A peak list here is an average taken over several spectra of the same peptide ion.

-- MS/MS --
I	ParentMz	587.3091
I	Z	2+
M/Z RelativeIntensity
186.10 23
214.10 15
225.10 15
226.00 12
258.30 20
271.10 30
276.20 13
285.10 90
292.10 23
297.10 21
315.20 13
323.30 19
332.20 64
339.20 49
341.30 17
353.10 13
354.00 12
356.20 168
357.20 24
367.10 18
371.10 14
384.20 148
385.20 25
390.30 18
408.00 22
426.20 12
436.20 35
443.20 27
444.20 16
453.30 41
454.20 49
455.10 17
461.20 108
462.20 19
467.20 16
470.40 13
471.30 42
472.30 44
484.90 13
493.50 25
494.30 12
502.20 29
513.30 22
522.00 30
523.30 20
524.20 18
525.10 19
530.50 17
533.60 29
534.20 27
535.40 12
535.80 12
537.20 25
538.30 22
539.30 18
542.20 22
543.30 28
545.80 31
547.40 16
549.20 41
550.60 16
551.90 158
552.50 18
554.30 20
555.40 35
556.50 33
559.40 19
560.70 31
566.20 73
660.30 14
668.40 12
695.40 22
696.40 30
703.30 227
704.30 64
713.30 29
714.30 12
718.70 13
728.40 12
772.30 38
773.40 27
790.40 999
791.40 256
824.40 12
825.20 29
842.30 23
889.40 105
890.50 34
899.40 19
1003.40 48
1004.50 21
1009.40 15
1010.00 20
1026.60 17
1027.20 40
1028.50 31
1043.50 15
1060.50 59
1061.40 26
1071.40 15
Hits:
1) IGNVSIEEGQK 99%
Molecular formula: C49H84N14O19; Explained intensity: 64%; Protein match: Dihydroxyacetone kinase 1 (dak1, O13902); Location: 363-373; Taxon: Schizosaccharomyces pombe; Order not fixed by the main ion series: I6-E7, G9-K11
Assignments: y3 (332.20), y4 (461.20), y6 (703.30), y7 (790.40), y8 (889.40), y9 (1003.40), y9++ (502.20), y10 (1060.50), b3 (285.10), b4 (384.20), b5 (471.30), b7 (713.30), b8 (842.30), y7-H2O (772.30), b5-H2O (453.30), b5-NH3 (454.20), b6-H2O (566.20), b7-H2O (695.40), b7-NH3 (696.40), a4 (356.20), b4 13C (385.20), b5-NH3 13C (455.10), y4 13C (462.20), y6 13C (704.30), b7 13C (714.30), y7 13C (791.40), y8 13C (890.50), y9 13C (1004.50), y10 13C (1061.40)

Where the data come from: Taxon: Schizosaccharomyces pombe. Precursor fragmentation: CID. The fragment scans are low resolution (about ±0.5 m/z).